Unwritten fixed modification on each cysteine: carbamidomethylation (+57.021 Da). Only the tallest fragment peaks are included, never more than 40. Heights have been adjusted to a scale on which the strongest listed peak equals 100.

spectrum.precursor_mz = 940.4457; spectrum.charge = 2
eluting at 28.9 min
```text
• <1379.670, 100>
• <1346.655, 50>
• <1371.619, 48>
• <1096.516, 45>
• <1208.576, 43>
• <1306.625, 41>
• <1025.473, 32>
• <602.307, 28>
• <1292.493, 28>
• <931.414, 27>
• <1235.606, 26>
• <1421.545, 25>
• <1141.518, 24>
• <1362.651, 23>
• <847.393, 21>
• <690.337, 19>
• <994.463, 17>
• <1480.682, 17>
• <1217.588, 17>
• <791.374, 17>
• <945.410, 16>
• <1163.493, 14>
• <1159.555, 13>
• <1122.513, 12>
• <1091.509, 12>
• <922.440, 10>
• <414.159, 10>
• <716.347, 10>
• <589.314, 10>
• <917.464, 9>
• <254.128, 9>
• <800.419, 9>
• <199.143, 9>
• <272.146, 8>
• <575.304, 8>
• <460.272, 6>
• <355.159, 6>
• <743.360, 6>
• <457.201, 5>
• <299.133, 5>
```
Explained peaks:
ion	m/z
y5	575.304
y7	791.374
y9	1025.473
y10	1096.516
y13	1379.670
y13(2+)	690.337
y14	1480.682
y13-17	1362.651
Best match: SSGAPTPSVASFSESLNNK (confidence 85%)
Modifications: none
Formula: C79H126N22O31
Calculated monoisotopic mass: 1878.8959 Da
Matched intensity: 31%
Backbone bonds with an ion: 6 of 18
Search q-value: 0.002
Source protein: Alpha-1,4 glucan phosphorylase (PPAR00522_LOCUS10682, A0A7S0V133)
Location: 51-69

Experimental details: The sample derives from Polytomella sp. SAG 198.80. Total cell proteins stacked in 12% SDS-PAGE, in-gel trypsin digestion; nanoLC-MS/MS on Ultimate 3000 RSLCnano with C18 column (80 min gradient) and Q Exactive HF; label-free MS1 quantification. Sample details: strain: SAG 198.80; material: cells; medium: HAP medium with acetate (1 gC/L); time: exponential growth phase. Enzymatic digestion was performed using trypsin. For these measurements the instrument was Q Exactive HF.